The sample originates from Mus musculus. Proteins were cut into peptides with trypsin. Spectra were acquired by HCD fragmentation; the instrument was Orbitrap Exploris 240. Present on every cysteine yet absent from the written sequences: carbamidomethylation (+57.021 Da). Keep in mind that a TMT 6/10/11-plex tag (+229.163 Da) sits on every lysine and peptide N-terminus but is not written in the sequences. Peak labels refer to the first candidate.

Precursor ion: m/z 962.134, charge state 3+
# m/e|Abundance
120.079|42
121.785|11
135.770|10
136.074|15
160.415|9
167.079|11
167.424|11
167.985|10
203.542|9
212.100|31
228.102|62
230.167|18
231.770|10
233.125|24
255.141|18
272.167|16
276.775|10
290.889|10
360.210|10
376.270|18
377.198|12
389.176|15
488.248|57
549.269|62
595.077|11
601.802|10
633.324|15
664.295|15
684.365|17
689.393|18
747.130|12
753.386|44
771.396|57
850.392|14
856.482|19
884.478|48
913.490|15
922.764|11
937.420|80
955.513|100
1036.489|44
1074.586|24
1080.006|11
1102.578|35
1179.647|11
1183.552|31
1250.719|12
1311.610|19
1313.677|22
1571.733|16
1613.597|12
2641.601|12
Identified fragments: imm F 120.079; imm Y 136.074; internal PN 212.100; whole tag 230.167; y2-NH3 255.141; y2 272.167; internal PYQ 389.176; b2 488.248; y4 549.269; y5 664.295; b4 684.365; b5-H2O 753.386; b5 771.396; y7 850.392; a6 856.482; b6 884.478; y8 937.420; b7 955.513; y9 1036.489; a8 1074.586; b8 1102.578; y10 1183.552; y11 1311.610; b10 1313.677; y13 1571.733
Possible sequences:
1) EEPVSLAFPNPYQFVSSVDYNPR: 99%
Calculated mass: 2883.4282 Da; Explained intensity: 69%; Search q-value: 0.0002; Protein: Adhesion G protein-coupled receptor L1 (Adgrl1, Q80TR1); Protein's organism: Mus musculus; Order not fixed by the main ion series: E1-E2, P3-V4, P9-N10, P11-Y12, S17-V18, Y20-N21, P22-R23